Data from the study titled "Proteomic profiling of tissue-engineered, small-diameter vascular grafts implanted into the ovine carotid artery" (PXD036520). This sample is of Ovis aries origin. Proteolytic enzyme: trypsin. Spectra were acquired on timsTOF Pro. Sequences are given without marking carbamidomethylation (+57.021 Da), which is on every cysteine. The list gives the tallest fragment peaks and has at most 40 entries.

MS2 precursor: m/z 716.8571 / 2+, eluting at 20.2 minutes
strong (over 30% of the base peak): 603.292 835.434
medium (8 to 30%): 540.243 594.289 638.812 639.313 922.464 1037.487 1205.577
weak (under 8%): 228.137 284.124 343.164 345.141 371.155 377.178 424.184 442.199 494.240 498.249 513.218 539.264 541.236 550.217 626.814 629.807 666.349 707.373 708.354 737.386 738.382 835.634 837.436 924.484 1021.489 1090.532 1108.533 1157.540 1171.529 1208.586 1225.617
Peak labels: b3 at 228.137, int PAD at 284.124, int PADS at 371.155, y3 at 377.178, y4 at 540.243, y11-H2O++ at 594.289, y11++ at 603.292, y12-H2O++ at 629.807, y12++ at 638.812, y5 at 639.313, prec-NH3++ at 708.354, y6 at 738.382, y7 at 835.434, y8 at 922.464, y9 at 1037.487, y10-H2O at 1090.532, y10 at 1108.533, y11 at 1205.577
Interpretation: GVAPADSPVVYSDR - confident, 99%
Theoretical neutral mass: 1431.6994 Da | Precursor error: +0.2 ppm | Matched intensity: 85% | Protein: LIM and cysteine rich domains 1 (LMCD1, A0AC11BH87) | Species: Ovis aries | Observed mass: 1431.700 Da